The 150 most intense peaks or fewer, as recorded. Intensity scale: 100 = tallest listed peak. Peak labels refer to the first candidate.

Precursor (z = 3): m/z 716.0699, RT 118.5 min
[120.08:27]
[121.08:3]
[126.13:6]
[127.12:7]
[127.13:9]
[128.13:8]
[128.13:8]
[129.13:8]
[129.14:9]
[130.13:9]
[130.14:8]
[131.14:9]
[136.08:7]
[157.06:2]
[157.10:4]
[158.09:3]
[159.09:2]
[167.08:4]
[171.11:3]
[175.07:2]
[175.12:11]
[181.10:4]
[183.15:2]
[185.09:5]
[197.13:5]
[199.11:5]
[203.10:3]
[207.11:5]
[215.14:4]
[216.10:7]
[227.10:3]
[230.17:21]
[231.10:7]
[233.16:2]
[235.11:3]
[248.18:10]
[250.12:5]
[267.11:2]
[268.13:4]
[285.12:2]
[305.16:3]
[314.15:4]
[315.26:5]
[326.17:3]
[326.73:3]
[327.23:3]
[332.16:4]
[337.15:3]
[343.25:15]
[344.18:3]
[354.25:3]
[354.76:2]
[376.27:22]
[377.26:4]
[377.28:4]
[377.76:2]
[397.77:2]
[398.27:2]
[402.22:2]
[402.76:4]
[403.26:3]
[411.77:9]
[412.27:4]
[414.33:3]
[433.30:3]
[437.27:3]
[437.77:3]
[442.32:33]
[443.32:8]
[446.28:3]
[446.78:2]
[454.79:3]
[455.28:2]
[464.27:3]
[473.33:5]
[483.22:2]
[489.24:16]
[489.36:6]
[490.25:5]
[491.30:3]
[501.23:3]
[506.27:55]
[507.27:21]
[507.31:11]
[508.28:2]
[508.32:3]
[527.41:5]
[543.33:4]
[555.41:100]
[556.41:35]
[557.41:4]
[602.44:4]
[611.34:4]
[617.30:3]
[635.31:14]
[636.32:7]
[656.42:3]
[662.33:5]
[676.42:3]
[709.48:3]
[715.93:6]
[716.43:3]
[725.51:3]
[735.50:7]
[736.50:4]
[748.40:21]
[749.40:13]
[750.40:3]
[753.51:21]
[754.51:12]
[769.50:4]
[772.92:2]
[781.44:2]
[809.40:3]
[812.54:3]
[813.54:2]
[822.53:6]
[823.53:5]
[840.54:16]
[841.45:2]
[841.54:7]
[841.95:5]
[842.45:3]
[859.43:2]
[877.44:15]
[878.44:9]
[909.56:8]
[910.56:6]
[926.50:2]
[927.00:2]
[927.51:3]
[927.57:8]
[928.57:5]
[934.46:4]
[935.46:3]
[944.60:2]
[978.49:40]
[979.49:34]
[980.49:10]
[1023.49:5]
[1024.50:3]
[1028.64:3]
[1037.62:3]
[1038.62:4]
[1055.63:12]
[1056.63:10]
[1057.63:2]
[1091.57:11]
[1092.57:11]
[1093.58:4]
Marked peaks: 175.12: y1 +R; 506.27: y4 +PSF; 635.31: y5 +E; 748.40: y6 +L; 877.44: y7 +E; 978.49: y8 +T; 1091.57: y9 +I; 343.25: b1 +(+229.16)-L; 442.32: b2 +V; 555.41: b3 +L; 753.51: b5 +PT; 840.54: b6 +S; 927.57: b7 +S; 1055.63: b8 +Q; 158.09: y1-NH3; 305.16: y2-NH3; 489.24: y4-NH3; 617.30: y5-H2O; 859.43: y7-H2O; 735.50: b5-H2O; 822.53: b6-H2O; 909.56: b7-H2O; 1037.62: b8-H2O; 315.26: a1; 414.33: a2; 527.41: a3; 725.51: a5; 812.54: a6; 157.06: internal-SS-H2O; 157.10: internal-PS-CO; 167.08: internal-PS-H2O; 171.11: internal-PT-CO; 175.07: internal-SS; 181.10: internal-PT-H2O; 185.09: internal-PS; 197.13: internal-IT-H2O; 199.11: internal-PT; 203.10: internal-TE-CO; 207.11: internal-SF-CO; 215.14: internal-IT; 216.10: internal-SQ; 227.10: internal-EP; 231.10: internal-TE; 235.11: internal-SF; 314.15: internal-PSF-H2O; 326.17: internal-ITE-H2O; 332.16: internal-PSF; 344.18: internal-ITE; 501.23: internal-PTSSQ; 120.08: imm F; 230.17: tag ion; 126.13: tag reporter; 127.12: tag reporter; 127.13: tag reporter; 128.13: tag reporter; 128.13: tag reporter; 129.13: tag reporter; 129.14: tag reporter; 130.13: tag reporter; 130.14: tag reporter; 131.14: tag reporter; 121.08: imm F isotope; 443.32: b2 isotope; 490.25: y4-NH3 isotope; 507.27: y4 isotope; 508.28: y4 2nd isotope; 556.41: b3 isotope; 557.41: b3 2nd isotope; 636.32: y5 isotope; 736.50: b5-H2O isotope; 749.40: y6 isotope; 750.40: y6 2nd isotope; 754.51: b5 isotope; 813.54: a6 isotope; 823.53: b6-H2O isotope; 841.54: b6 isotope; 878.44: y7 isotope; 910.56: b7-H2O isotope; 928.57: b7 isotope; 979.49: y8 isotope; 980.49: y8 2nd isotope; 1038.62: b8-H2O isotope; 1056.63: b8 isotope; 1057.63: b8 2nd isotope; 1092.57: y9 isotope; 1093.58: y9 2nd isotope
Proposed peptide: (+229.16)-LVLPTSSQITELEPSFR
Probability correct: 0.99
Elemental formula: C94[13C]4H161N22[15N]O30 | Precursor mass error: -0.3 ppm | Intensity explained: 78% | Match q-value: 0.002 | Protein match: Tubulin-specific chaperone E (Tbce, A1Z6J5) | Protein positions: 194-210 | Taxon: Drosophila melanogaster | Observed mass: 2145.188 Da | Residues whose order the peaks leave open: P4-T5, P14-F16

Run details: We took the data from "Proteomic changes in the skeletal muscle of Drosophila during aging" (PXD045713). Species: Drosophila melanogaster. Sample details: run type: fraction series; strain: w1118; material: thorax (skeletal muscle), male; mixed conditions: age 1 week and 8 weeks; fraction: 3. The proteins underwent trypsin digestion. The instrument in this experiment was Orbitrap Fusion; ions were fragmented by HCD.